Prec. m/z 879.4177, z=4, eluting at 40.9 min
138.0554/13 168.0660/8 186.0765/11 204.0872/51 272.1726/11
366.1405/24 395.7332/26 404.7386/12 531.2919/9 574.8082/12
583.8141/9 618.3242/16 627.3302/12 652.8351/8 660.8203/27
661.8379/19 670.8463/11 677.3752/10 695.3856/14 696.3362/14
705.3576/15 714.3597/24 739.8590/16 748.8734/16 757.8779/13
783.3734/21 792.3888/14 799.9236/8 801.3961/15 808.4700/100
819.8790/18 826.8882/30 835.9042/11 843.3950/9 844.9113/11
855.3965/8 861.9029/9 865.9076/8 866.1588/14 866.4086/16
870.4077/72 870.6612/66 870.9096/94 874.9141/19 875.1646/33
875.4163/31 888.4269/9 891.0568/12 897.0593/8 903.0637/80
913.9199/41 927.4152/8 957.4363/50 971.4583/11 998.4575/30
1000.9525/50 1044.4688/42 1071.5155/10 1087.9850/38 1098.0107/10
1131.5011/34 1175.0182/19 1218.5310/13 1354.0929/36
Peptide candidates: unassigned

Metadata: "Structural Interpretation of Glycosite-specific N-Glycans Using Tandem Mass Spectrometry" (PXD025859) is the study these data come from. Conditions of this sample: organism: Mus musculus; material: brain; treatment: sialidase. The proteins were cleaved with trypsin. The instrument in this experiment was Orbitrap Fusion Lumos; ions were fragmented by HCD.